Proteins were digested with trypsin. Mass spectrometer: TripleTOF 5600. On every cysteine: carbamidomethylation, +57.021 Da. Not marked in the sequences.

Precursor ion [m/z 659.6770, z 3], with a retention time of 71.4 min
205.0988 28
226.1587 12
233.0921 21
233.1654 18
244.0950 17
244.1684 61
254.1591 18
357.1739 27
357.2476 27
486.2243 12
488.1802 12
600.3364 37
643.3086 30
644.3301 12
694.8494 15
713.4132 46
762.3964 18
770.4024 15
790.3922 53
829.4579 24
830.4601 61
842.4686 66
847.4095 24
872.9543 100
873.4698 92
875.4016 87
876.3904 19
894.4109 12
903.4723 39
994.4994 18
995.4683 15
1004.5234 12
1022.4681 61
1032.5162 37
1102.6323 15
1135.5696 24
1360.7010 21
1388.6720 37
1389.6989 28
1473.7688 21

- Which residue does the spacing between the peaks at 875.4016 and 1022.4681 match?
  The observed gap, 147.0665, agrees with the residue mass of phenylalanine (F), 147.0684.

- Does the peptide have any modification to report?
  No, none.

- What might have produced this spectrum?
  #1 TMPRPYEFLELNELPK, 99%

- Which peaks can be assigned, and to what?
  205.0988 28 a2+
226.1587 12 n/a
233.0921 21 b2+
233.1654 18 n/a
244.0950 17 n/a
244.1684 61 y2+
254.1591 18 internal PR
357.1739 27 internal ELN
357.2476 27 y3+
486.2243 12 n/a
488.1802 12 n/a
600.3364 37 y5+
643.3086 30 n/a
644.3301 12 n/a
694.8494 15 n/a
713.4132 46 y6+
762.3964 18 n/a
770.4024 15 n/a
790.3922 53 n/a
829.4579 24 n/a
830.4601 61 n/a
842.4686 66 y7+
847.4095 24 a7+
872.9543 100 y14++
873.4698 92 n/a
875.4016 87 b7+
876.3904 19 n/a
894.4109 12 n/a
903.4723 39 n/a
994.4994 18 n/a
995.4683 15 n/a
1004.5234 12 n/a
1022.4681 61 b8+
1032.5162 37 n/a
1102.6323 15 y9+
1135.5696 24 b9+
1360.7010 21 n/a
1388.6720 37 n/a
1389.6989 28 n/a
1473.7688 21 y12-H2O+